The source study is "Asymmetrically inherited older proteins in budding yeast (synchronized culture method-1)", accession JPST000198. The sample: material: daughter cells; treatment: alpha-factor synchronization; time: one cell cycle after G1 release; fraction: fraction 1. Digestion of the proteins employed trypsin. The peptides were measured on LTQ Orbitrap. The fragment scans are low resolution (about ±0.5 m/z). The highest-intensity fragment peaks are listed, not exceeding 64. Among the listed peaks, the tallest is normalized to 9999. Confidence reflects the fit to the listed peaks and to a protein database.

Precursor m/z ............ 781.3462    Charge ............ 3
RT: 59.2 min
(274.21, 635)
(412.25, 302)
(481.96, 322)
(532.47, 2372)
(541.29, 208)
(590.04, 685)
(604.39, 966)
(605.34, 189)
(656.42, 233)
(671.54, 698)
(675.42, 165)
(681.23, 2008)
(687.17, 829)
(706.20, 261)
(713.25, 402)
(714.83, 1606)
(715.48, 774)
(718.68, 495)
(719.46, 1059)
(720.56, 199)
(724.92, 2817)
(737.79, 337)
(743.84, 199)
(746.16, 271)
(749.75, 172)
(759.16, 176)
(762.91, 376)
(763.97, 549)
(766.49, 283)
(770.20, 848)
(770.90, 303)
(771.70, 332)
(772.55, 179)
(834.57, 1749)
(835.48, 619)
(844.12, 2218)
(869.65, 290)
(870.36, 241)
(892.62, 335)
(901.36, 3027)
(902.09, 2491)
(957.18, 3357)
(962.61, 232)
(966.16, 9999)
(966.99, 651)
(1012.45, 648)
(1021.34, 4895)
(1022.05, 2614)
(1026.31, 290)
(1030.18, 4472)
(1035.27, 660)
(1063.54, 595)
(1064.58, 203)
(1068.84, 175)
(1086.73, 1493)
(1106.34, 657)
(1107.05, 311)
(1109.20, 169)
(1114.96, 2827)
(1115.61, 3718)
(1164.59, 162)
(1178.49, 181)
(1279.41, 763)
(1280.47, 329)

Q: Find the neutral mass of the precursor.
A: Subtract 1.00728 from the m/z and multiply the result by 3: 2341.017 Da.

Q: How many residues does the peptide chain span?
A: 20 residues in total.

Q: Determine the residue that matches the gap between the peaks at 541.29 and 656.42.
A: A gap of 115.13 fits aspartate (D), residue mass 115.03.

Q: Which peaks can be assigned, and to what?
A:
  274.21 y2
  604.39 y5
  719.46 y6
  834.57 y7
  962.61 y8
  481.96 y8++
  1063.54 y9
  532.47 y9++
  590.04 y10++
  671.54 y11++
  714.83 y12++
  844.12 y14++
  901.36 y15++
  966.16 y16++
  1030.18 y17++
  687.17 y17+++
  1086.73 y18++
  724.92 y18+++
  1114.96 y19++
  412.25 b4
  541.29 b5
  656.42 b6
  1164.59 b10
  1035.27 b18++
  957.18 y16-H2O++
  1021.34 y17-H2O++ or y17-NH3++
  605.34 y5 isotope
  720.56 y6 isotope
  835.48 y7 isotope
  1064.58 y9 isotope

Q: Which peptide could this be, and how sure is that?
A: IGLQEDEESYDTKDDSNEVR (0.99)